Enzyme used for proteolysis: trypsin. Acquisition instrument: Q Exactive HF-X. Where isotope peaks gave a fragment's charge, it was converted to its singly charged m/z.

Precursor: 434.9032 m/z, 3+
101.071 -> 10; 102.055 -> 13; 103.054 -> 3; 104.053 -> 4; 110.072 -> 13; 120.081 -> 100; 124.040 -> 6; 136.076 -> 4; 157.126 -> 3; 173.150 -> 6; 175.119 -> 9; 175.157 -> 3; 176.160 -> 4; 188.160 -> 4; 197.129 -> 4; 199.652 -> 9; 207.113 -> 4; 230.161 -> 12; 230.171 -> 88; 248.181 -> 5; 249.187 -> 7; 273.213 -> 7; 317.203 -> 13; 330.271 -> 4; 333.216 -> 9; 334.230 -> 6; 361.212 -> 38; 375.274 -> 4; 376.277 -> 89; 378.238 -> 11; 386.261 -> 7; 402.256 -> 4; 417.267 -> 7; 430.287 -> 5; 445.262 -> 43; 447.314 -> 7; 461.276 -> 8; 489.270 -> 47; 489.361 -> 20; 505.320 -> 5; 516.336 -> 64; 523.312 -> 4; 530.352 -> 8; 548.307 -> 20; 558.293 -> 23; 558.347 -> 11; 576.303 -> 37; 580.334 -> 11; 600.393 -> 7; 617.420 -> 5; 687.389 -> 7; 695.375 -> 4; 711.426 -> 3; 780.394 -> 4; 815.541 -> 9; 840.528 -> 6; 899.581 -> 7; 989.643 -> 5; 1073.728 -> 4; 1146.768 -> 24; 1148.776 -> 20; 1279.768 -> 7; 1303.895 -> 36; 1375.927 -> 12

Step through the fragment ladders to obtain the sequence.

The precursor ion (m/z 434.9032, charge 3+) has a neutral mass of 1301.688 Da.

y series, C-terminal end first, starting from the mass of water plus a proton (19.018):
y1 376.277: +357.259 = K(+229.16)
y2 523.312: +147.035 = M(+15.99)
y3 580.334: +57.022 = G
What is left from the last y ion to MH+: 722.36 = a gap, not read here

b-ion ladder, read starting at the N-terminus, from a single proton (1.007):
b1 361.212: +360.205 = M with the terminal +229.16
b2 489.270: +128.058 = Q
b3 576.303: +87.033 = S
b5 780.394: +204.091 = a gap, perhaps F + G
Subtract the last b ion from the whole peptide (MH+, less water): 504.29 = a gap, perhaps K(+229.16) + M(+15.99)

Joining the ladders at b 576.303 and y 580.334: 147.07 = F

The match is the peptide (tmt)-MQSFGM(ox)K(tmt). Its calculated mass is 1301.688 Da.

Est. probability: 0.99
Matched peaks: y(1) +K(tmt) at 376.277; y(2) +M(ox) at 523.312; y(3) +G at 580.334; b(1) +(tmt)-M at 361.212; b(2) +Q at 489.270; b(3) +S at 576.303; b(5) +FG at 780.394; y(3)-CH4SO at 516.336; b(3)-H2O at 558.293; a(1) at 333.216; a(2) at 461.276; a(3) at 548.307; immonium Q at 101.071; immonium M at 104.053; immonium F at 120.081; intact tag at 230.171